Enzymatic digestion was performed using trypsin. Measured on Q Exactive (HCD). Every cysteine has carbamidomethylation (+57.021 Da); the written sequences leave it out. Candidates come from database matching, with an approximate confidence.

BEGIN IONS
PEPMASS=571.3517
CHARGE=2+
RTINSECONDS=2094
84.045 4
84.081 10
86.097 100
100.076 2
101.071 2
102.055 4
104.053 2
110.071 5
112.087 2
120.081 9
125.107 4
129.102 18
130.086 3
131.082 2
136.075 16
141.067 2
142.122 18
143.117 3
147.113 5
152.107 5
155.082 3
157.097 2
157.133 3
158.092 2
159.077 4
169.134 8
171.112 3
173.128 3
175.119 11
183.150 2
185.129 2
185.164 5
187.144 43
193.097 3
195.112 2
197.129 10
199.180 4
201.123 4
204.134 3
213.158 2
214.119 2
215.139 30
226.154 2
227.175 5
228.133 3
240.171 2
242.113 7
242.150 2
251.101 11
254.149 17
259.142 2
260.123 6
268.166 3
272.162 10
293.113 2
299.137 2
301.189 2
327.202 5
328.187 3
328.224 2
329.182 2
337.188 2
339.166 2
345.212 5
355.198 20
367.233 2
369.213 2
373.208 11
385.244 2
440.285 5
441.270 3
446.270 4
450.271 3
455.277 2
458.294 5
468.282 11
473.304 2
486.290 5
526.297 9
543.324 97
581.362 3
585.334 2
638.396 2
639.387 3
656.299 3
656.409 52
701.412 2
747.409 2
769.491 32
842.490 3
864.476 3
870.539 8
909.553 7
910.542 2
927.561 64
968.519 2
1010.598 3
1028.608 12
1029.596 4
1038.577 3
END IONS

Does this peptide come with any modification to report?
No reportable modification.

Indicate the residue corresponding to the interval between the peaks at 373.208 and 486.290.
A difference of 113.082 is observed; it matches leucine or isoleucine (L/I), residue mass 113.084.

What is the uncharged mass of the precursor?
In daltons, 1140.689, from (m/z − 1.00728) × 2.

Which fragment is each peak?
86.097 -> Imm-L/I, 543.324 -> y5, 927.561 -> y9, 656.409 -> y6, 187.144 -> a2, 769.491 -> y7, 215.139 -> b2, 355.198 -> b4-H2O, 254.149 -> b3-H2O, 1028.608 -> y10, 373.208 -> b4, 468.282 -> b5-H2O, 175.119 -> y1, 197.129 -> b2-H2O, 272.162 -> b3, 526.297 -> y5-NH3, 870.539 -> y8, 242.113 -> internal TGT-H2O, 909.553 -> y9-H2O, 260.123 -> internal TGT, 486.290 -> b5, 458.294 -> a5, 345.212 -> a4, 227.175 -> internal IL, 159.077 -> internal TG, 199.180 -> internal IL-CO, 446.270 -> y4, 155.082 -> internal PG, 143.117 -> internal GI-CO, 1010.598 -> y10-H2O, 268.166 -> internal LPG, 639.387 -> y6-NH3, 171.112 -> internal GI, 581.362 -> b6-H2O, 385.244 -> internal GTIL, 158.092 -> y1-NH3, 259.142 -> y2-NH3, 455.277 -> y9-H2O 2+, 369.213 -> internal PGIT, 112.087 -> Imm-R-NH3, 131.082 -> internal TG-CO, 328.224 -> internal TIL, 141.067 -> internal TG-H2O, 910.542 -> y9-NH3, 638.396 -> y6-H2O

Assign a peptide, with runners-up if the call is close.
LTGTILPGITR
Estimated probability: 99%

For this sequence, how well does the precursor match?
The error is +1.9 ppm, given a calculated m/z of 571.3506.

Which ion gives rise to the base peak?
Assignment for m/z 86.097: Imm-L/I, i.e. the immonium ion of leucine or isoleucine.